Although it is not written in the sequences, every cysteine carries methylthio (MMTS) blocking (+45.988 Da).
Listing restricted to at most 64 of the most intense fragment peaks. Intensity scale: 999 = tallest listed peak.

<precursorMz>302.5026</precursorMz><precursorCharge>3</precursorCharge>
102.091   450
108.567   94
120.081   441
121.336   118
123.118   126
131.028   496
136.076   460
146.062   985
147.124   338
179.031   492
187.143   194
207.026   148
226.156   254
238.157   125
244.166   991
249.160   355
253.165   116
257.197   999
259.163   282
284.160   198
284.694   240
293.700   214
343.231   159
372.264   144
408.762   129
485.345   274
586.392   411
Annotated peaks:
226.156  y2-H2O
244.166  y2
284.694  y5-H2O++
293.700  y5++
372.264  y3
485.345  y4
586.392  y5
Interpretation: LGCTIKPK [99%]
Modifications: only the fixed ones
Molecular formula: C39H72N10O10S2
Matched intensity: 27%
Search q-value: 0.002
Peptide ends: one end was not made by the enzyme

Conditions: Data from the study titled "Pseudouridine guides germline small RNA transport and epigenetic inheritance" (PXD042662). The analysed material came from Arabidopsis thaliana. Experimental condition: extract: anti-GFP immunoprecipitation. The digestion used trypsin. For these measurements the instrument was Orbitrap Exploris 480.